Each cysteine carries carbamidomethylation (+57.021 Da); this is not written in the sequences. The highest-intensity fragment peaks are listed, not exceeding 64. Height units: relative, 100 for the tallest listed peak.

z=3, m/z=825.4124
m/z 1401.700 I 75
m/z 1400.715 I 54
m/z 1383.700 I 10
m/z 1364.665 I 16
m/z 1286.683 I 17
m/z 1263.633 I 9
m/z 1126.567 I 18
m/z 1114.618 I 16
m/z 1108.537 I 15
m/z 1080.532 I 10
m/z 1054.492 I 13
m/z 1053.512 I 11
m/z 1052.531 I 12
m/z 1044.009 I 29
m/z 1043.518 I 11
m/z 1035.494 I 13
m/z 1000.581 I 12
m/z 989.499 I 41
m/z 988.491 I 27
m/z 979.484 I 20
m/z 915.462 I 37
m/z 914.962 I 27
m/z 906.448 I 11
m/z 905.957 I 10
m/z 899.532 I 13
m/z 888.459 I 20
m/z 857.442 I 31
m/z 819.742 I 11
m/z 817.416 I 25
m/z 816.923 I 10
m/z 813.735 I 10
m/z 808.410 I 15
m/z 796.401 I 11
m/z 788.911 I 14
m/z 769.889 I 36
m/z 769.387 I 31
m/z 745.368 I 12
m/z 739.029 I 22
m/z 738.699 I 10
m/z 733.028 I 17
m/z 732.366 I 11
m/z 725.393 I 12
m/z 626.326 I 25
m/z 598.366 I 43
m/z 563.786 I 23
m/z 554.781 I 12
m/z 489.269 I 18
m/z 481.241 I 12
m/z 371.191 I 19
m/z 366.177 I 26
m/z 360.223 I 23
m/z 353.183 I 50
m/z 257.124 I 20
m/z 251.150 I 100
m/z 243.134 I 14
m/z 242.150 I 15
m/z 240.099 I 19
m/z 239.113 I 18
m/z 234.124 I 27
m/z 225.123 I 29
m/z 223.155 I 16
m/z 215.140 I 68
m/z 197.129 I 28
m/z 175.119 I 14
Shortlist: {"ELQQFNHLVTHHTYVHENVK with an M+1 precursor": 0.40, "ELEQFNHLVTHHTYVHENVK": 0.30, "ELQEFNHLVTHHTYVHENVK": 0.15}
Observed mass: 2473.215 Da (M+1 peak)
Interpreted peaks, taking the likeliest candidate: [(215.140, "a2"), (225.123, "b2-H2O"), (243.134, "b2"), (353.183, "b3-H2O"), (360.223, "y3"), (366.177, "internal VHE"), (371.191, "b3"), (481.241, "b4-H2O"), (489.269, "y4"), (554.781, "y9-H2O^2+"), (563.786, "y9^2+"), (626.326, "y5"), (725.393, "y6"), (732.366, "y12^2+"), (788.911, "y13^2+"), (857.442, "y14^2+"), (888.459, "y7"), (905.957, "y15-NH3^2+"), (915.462, "b15-H2O^2+"), (979.484, "y16-NH3^2+"), (989.499, "y8"), (1043.518, "y17-NH3^2+"), (1108.537, "y9-H2O"), (1126.567, "y9"), (1263.633, "y10"), (1364.665, "y11")]

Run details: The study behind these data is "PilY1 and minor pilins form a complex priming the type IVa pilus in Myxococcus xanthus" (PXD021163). The origin of the sample is Myxococcus xanthus DK 1622. Experimental condition: strain: DK1622 derivative. Peptides were generated by digestion with trypsin. Instrument used: Q Exactive.